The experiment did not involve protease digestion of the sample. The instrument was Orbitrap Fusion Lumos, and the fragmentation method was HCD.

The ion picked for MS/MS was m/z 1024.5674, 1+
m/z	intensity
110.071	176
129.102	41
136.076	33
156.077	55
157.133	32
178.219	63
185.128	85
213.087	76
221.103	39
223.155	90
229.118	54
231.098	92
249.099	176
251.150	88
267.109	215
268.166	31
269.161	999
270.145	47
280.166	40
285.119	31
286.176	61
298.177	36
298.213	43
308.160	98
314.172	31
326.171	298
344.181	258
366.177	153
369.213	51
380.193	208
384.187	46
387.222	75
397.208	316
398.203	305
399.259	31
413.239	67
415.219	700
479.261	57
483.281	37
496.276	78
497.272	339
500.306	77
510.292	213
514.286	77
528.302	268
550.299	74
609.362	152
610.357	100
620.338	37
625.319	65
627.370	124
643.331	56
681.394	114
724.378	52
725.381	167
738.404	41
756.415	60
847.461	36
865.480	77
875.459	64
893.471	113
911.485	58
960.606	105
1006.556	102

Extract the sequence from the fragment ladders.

The precursor's neutral mass is 1023.560 Da, given m/z 1024.5674 and charge 1+.

y ladder, starting at 19.018 for water plus a proton, read from the C-terminus:
y2 269.161: +250.143 = a gap that fits H + L/I (order open)
y3 398.203: +129.042 = E
y4 497.272: +99.069 = V
y5 610.357: +113.085 = L/I
y6 681.394: +71.037 = A
What is left from the last y ion to MH+: 343.17 = an unread stretch

We read the b series from the N-terminus, starting from a proton (1.007):
b2 231.098: +230.091 = a gap that fits E + T, or M + V (order open)
b3 344.181: +113.083 = L/I
b4 415.219: +71.038 = A
b5 528.302: +113.083 = L/I
b6 627.370: +99.068 = V
b7 756.415: +129.045 = E
b8 893.471: +137.056 = H
Last b ion to MH+ minus water: 113.09 = L/I

These steps get as far as (230.091 Da)LALVEHL, leaving the gaps open. L = Leu or Ile.

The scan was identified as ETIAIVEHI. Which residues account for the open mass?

230.091: ET, 230.090 by calculation
Peptide mass: 1023.560 Da (calculated).

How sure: near certain, 99%
Interpreted peaks: 110.071 [immonium H]; 157.133 [int IA-CO]; 185.128 [int IA]; 229.118 [int VE]; 231.098 [b2+]; 249.099 [int EH-H2O]; 251.150 [y2-H2O+]; 267.109 [int EH]; 268.166 [int TIA-H2O]; 269.161 [y2+]; 286.176 [int TIA]; 298.213 [int IAI]; 344.181 [b3+]; 366.177 [int VEH]; 380.193 [y3-H2O+]; 387.222 [a4+]; 397.208 [b4-H2O+]; 398.203 [y3+]; 399.259 [int TIAI]; 413.239 [int AIVE]; 415.219 [b4+]; 479.261 [y4-H2O+]; 497.272 [y4+]; 500.306 [a5+]; 510.292 [b5-H2O+]; 528.302 [b5+]; 609.362 [b6-H2O+]; 610.357 [y5+]; 627.370 [b6+]; 681.394 [y6+]; 738.404 [b7-H2O+]; 756.415 [b7+]; 865.480 [a8+]; 875.459 [b8-H2O+]; 893.471 [b8+]; 1006.556 [prec-H2O+]